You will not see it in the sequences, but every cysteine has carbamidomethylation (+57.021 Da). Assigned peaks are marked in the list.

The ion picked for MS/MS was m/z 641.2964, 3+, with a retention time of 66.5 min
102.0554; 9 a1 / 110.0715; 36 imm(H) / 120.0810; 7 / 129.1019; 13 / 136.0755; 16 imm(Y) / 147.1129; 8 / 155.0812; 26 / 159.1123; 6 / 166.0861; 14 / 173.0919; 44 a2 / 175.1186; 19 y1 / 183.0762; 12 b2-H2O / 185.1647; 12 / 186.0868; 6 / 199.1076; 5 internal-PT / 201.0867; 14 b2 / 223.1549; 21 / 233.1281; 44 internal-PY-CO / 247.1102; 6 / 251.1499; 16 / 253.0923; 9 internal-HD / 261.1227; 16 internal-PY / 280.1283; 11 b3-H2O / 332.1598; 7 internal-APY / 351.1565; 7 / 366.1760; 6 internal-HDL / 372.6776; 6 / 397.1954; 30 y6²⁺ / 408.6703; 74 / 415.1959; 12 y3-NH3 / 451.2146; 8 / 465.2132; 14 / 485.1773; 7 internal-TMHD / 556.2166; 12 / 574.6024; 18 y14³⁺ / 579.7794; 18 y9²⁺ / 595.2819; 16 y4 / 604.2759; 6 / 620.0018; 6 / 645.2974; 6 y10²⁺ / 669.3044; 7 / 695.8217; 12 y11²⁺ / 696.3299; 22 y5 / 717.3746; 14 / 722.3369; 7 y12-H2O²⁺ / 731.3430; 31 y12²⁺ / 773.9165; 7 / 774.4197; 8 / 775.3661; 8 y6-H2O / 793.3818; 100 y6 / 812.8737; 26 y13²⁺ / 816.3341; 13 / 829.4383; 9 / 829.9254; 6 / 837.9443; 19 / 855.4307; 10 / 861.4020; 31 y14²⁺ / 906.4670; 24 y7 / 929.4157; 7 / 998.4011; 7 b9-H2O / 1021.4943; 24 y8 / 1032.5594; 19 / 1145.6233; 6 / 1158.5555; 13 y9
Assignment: EAPYATMHDLPTYQER (almost certain, 99%)
Modifications: none | Calculated monoisotopic mass: 1920.8676 Da | Error: -0.1 ppm | Matched intensity: 63% | Bonds covered: 12 of 15 | Residues the ladder does not order: E1-A2, Y13-E15

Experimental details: This one is from Marchantia polymorpha. Digestion of the proteins employed trypsin. Acquisition details: instrument Q Exactive Plus, fragmentation HCD.